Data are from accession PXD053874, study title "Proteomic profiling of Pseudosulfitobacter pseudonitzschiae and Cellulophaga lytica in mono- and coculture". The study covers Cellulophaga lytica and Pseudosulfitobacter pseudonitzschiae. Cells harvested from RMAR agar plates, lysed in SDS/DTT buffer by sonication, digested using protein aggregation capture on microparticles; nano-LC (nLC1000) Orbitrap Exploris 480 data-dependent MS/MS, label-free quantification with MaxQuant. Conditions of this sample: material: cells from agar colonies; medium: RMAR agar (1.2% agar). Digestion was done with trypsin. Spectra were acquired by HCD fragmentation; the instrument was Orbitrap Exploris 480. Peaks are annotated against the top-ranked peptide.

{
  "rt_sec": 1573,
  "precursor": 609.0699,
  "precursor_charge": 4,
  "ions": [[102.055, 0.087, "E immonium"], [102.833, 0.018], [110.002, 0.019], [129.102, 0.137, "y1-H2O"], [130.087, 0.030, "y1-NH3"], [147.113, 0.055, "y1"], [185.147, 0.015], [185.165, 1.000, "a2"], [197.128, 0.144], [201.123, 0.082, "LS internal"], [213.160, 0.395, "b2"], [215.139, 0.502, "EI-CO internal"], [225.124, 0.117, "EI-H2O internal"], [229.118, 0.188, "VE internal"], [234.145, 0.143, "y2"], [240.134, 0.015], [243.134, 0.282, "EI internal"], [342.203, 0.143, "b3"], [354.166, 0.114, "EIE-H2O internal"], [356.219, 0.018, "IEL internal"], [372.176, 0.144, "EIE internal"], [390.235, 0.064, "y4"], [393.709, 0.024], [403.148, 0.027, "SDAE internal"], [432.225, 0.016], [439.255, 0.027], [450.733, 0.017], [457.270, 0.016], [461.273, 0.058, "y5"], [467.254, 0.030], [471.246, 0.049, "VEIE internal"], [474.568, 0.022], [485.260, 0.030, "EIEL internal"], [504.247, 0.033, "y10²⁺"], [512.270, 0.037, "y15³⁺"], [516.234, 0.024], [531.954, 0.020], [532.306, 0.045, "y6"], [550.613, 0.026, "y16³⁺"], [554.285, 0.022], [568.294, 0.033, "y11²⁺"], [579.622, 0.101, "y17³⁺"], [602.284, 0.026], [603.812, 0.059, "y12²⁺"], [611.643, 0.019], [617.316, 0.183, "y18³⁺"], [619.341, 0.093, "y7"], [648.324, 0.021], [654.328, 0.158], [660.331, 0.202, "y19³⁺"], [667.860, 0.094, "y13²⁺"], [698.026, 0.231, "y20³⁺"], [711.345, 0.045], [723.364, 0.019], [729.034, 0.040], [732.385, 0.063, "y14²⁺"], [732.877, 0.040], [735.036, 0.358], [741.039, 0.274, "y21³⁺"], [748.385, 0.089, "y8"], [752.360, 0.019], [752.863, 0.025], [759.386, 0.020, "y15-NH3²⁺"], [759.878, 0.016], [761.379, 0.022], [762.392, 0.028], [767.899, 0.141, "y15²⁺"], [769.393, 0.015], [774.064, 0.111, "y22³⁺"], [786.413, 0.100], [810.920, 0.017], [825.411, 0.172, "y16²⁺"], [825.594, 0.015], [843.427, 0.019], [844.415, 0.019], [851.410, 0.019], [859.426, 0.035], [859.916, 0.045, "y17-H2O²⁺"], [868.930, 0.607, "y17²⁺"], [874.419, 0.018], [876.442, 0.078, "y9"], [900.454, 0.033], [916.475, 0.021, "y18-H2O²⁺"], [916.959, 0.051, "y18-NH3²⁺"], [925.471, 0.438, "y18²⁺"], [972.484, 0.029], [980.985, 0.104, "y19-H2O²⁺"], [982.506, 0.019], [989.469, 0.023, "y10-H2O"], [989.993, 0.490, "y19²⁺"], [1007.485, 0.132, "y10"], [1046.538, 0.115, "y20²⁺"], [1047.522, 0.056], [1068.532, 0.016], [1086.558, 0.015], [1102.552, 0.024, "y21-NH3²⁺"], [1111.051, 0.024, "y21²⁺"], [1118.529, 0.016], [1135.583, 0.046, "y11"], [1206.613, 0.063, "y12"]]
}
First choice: IVEIELSDAEKAKMQESAAGVSK, probability 99%
Modifications: none
Elemental formula: C103H177N27O38S
Calculated mass: 2432.2469 Da
Precursor mass error: +1.5 ppm
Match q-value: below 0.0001
Source protein: Malate dehydrogenase (mdh, F0RGC3)
Observed mass: 2432.250 Da